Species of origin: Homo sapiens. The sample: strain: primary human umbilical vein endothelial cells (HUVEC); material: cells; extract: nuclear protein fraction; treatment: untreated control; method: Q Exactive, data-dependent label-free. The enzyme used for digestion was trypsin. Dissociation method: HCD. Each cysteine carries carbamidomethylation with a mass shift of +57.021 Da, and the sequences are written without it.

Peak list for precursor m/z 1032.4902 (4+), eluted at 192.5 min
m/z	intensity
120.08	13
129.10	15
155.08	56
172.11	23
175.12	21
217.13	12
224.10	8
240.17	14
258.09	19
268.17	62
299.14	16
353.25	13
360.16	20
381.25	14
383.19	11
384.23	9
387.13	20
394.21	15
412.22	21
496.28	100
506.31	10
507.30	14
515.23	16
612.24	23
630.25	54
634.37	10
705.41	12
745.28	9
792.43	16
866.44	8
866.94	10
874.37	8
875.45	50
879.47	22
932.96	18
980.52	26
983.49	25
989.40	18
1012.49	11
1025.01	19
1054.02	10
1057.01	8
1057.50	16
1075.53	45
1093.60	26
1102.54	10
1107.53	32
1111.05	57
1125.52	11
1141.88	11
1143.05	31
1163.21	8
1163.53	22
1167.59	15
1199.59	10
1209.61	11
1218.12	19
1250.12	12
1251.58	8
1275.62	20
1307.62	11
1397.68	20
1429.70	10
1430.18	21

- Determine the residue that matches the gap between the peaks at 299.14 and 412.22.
  Spacing 113.08 -> leucine or isoleucine (L/I), residue mass 113.08.

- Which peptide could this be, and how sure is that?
  GSPGLLDPCEKDPFDTLATM(+15.99)TDQQREDITSSAQFALR
Confidence: high

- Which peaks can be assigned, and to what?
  [(175.12, "y1+"), (506.31, "y4+"), (634.37, "y5+"), (705.41, "y6+"), (792.43, "y7+"), (879.47, "y8+"), (980.52, "y9+"), (1093.60, "y10+"), (875.45, "y15++"), (932.96, "y16++"), (983.49, "y17++"), (1057.01, "y18++"), (1107.53, "y19++"), (1143.05, "y20++"), (1199.59, "y21++"), (1250.12, "y22++"), (1307.62, "y23++"), (1429.70, "y25++"), (1163.21, "y30+++"), (299.14, "b4+"), (412.22, "b5+"), (866.44, "y15-H2O++"), (866.94, "y15-NH3++"), (1025.01, "y18-CH4SO++"), (1075.53, "y19-CH4SO++"), (1111.05, "y20-CH4SO++"), (1167.59, "y21-CH4SO++"), (1218.12, "y22-CH4SO++"), (1275.62, "y23-CH4SO++"), (1397.68, "y25-CH4SO++"), (224.10, "b3-H2O+"), (394.21, "b5-H2O+"), (507.30, "b6-H2O+"), (1251.58, "b12-H2O+"), (268.17, "internal-PGL"), (360.16, "internal-DPF"), (381.25, "internal-PGLL"), (387.13, "internal-PCE"), (496.28, "internal-PGLLD"), (515.23, "internal-PCEK"), (630.25, "internal-PCEKD"), (120.08, "imm F"), (1163.53, "y30+++ M+1")]

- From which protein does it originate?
  Zinc finger RNA-binding protein (ZFR, Q96KR1), residues 983 to 1019.

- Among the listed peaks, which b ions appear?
  b4 and b5.

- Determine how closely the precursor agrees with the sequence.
  Calculated m/z 1032.4888 implies an error of +1.4 ppm.

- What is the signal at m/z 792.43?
  For m/z 792.43, the assignment is y7+: the last 7 residues (SAQFALR), charge 1+.